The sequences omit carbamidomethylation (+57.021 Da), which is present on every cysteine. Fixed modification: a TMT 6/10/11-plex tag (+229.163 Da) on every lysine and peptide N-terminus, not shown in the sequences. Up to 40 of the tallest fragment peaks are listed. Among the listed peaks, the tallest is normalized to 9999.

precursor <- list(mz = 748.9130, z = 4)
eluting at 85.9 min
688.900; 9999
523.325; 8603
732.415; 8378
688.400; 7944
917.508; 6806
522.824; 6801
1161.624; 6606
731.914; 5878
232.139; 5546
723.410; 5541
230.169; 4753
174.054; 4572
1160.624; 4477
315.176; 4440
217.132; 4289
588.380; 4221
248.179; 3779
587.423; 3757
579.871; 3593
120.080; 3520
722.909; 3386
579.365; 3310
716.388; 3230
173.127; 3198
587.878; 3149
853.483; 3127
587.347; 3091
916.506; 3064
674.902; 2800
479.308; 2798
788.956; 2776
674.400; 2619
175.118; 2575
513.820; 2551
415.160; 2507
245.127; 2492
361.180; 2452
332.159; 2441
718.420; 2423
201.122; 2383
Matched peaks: 175.118 [y_1+ +R]; 232.139 [y_2+ +G]; 361.180 [y_3+ +E]; 587.347 [y_5+ +LI]; 716.388 [y_6+ +E]; 916.506 [y_8+ +SI]; 1160.624 [y_10+ +PF]; 587.423 [b_1+ +K]; 479.308 [b_5++]; 522.824 [b_6++ +S]; 579.365 [b_7++ +L]; 688.400 [b_8++ +W[Dioxidation]]; 731.914 [b_9++ +S]; 513.820 [b_6-H2O++]; 722.909 [b_9-H2O++]; 173.127 [internal SL-CO]; 201.122 [internal SL]; 217.132 [internal PF-CO]; 245.127 [internal PF]; 332.159 [internal LW[Dioxidation]]; 120.080 [Imm-F]; 230.169 [cleaved tag]; 523.325 [b_6++ 13C]; 579.871 [b_7++ 13C]; 688.900 [b_8++ 13C]; 723.410 [b_9-H2O++ 13C]; 732.415 [b_9++ 13C]
Assignment: KPSSVSLW[Dioxidation]SLEQPFSIELIEGR, very likely, 90%
Modifications: dioxidation on W8; Molecular formula: C130[13C]8H220N30[15N]2O41; Monoisotopic mass: 2991.6323 Da; Error: -3.1 ppm; Residues whose order the peaks leave open: P2-V5, L10-Q12, P13-F14, S15-I16

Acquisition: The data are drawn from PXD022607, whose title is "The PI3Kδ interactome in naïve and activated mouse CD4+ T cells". The biological material was derived from Mus musculus. Experimental condition: material: CD4+ T cell blasts; extract: streptavidin affinity purification; mixed: p110δ-AviTag vs control pull-down, unstimulated vs TCR-stimulated. Digestion: trypsin. Run on Q Exactive Plus, fragmented with HCD.